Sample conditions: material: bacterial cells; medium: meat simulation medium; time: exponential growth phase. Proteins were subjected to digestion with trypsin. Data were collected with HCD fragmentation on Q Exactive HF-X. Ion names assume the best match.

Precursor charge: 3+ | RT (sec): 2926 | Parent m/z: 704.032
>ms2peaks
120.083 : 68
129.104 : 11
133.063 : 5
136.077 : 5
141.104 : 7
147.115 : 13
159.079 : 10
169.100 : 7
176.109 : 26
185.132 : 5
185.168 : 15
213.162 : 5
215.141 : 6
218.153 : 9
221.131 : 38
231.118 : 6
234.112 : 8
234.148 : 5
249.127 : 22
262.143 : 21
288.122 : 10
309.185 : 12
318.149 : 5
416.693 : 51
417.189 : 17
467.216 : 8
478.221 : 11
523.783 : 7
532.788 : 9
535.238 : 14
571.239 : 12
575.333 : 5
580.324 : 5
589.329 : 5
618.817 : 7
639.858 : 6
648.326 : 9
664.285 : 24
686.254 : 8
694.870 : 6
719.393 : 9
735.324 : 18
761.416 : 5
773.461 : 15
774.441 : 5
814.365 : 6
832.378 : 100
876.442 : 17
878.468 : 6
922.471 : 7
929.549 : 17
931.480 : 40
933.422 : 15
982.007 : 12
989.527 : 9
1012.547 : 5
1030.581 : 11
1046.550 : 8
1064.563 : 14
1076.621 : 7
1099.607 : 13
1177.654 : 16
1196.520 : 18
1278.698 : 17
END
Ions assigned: [(147.12, "y1 +K"), (262.14, "y2 +D"), (478.22, "y4 +TD"), (664.29, "y6 +GE"), (735.32, "y7 +A"), (832.38, "y8 +P"), (416.69, "y8++"), (933.42, "y9 +T"), (467.22, "y9++"), (931.48, "y17++"), (982.01, "y18++ +T"), (249.13, "b2 +FT"), (719.39, "b6"), (1064.56, "b9 +PFT"), (532.79, "b9++"), (1177.65, "b10 +L"), (589.33, "b10++"), (1278.70, "b11 +T"), (639.86, "b11++"), (129.10, "y1-H2O"), (814.37, "y8-H2O"), (922.47, "y17-H2O++"), (231.12, "b2-H2O"), (318.15, "b3-H2O"), (1046.55, "b9-H2O"), (523.78, "b9-H2O++"), (580.32, "b10-H2O++"), (221.13, "a2"), (141.10, "int. PA-CO"), (169.10, "int. PA"), (215.14, "int. TL"), (288.12, "int. GET"), (571.24, "int. PAGETD"), (120.08, "imm F")]
Leading candidate: FTSNLRPFTLTPAGETDDK
Assignment confidence: 99%
Competing matches: none
Molecular formula: C93H144N24O32
Explained intensity: 67%
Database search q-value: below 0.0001
Neutral mass: 2109.074 Da
Order not shown by the fragments: S3-R6, P7-T9, G14-E15, T16-D17